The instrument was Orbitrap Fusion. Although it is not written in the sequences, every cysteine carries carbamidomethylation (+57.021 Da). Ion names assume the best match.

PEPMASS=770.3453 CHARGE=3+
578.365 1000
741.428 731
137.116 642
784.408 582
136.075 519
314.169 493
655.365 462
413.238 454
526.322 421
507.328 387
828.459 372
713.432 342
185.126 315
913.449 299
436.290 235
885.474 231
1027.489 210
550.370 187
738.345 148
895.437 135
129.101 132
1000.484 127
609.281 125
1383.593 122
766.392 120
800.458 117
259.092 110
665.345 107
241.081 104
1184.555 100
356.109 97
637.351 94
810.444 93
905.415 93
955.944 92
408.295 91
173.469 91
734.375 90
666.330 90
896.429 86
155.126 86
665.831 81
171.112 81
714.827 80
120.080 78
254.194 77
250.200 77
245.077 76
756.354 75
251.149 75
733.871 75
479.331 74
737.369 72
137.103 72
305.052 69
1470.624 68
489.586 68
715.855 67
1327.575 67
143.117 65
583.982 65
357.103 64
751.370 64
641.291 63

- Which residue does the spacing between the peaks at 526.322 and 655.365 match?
  Gap 129.043: glutamate (E), residue mass 129.043.

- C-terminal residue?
  Arginine (R).

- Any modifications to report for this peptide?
  Yes, namely a heavy SILAC label on R1, phosphorylation on S11 and a heavy SILAC label on R20.

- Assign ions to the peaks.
  185.126 -> y1 +R[+10.0083], 314.169 -> y2 +E, 413.238 -> y3 +V, 526.322 -> y4 +L, 655.365 -> y5 +E, 784.408 -> y6 +E, 913.449 -> y7 +E, 1027.489 -> y8 +N, 436.290 -> b4, 507.328 -> b5 +A, 578.365 -> b6 +A, 741.428 -> b7 +Y, 828.459 -> b8 +S, 885.474 -> b9 +G, 637.351 -> y5-H2O, 766.392 -> y6-H2O, 895.437 -> y7-H2O, 896.429 -> y7-NH3, 1383.593 -> y12-H3PO4, 1470.624 -> y13-H3PO4, 810.444 -> b8-H2O, 1184.555 -> b12-H3PO4, 408.295 -> a4, 479.331 -> a5, 550.370 -> a6, 713.432 -> a7, 800.458 -> a8, 143.117 -> internal-GL-CO, 171.112 -> internal-GL, 241.081 -> internal-EE-H2O, 259.092 -> internal-EE, 136.075 -> Y immonium

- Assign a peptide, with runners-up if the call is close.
  R[+10.0083]GLVAAYSGDS[+79.9663]DNEEELVER[+10.0083]
Confidence: 99%

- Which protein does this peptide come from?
  RNA-binding protein 5 (RBM5, P52756), residues 614 to 633.